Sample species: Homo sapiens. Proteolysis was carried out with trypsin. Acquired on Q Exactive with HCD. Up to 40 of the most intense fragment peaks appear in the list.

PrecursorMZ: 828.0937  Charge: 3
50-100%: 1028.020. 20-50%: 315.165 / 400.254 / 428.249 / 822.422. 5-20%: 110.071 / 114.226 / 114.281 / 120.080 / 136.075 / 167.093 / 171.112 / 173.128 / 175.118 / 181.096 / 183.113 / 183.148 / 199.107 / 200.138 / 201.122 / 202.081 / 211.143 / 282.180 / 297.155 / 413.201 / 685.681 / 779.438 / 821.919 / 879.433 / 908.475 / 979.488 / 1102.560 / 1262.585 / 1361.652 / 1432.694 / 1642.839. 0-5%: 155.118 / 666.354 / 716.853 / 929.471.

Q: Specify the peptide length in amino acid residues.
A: The peptide has 21 residues.

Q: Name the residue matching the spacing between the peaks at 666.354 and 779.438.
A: The match is leucine or isoleucine (L/I): gap 113.084, residue mass 113.084.

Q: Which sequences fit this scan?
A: LSNLPTVDPIAVC[+57.0215]H[+57.0215]ELYNTIR, probability 85%

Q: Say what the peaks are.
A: 1028.020 y17++; 315.165 b3; 428.249 b4; 822.422 precursor-NH3+++; 400.254 a4; 821.919 y13++; 413.201 int(PTVD); 297.155 b3-H2O; 1262.585 y9; 199.107 int(PT); 183.148 int(LP-CO); 879.433 y14++; 181.096 int(PT-H2O); 1432.694 y11; 175.118 y1; 202.081 int(SN); 171.112 int(AV); 173.128 a2; 1642.839 y13; 201.122 b2; 211.143 int(LP); 183.113 b2-H2O; 1102.560 y8; 282.180 int(PIA); 779.438 y6; 1361.652 y10; 908.475 y7; 136.075 immonium Y; 110.071 immonium H; 979.488 y16++; 716.853 y11++; 666.354 y5

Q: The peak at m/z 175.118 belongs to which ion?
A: m/z: 175.118 | Ion: y1 | Description: the last residue (R), charge 1+

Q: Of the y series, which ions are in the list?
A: y1, y5, y6, y7, y8, y9, y10, y11, y13, y14, y16 and y17.

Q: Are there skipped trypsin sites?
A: No missed sites.

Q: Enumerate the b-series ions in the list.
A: b2, b3 and b4.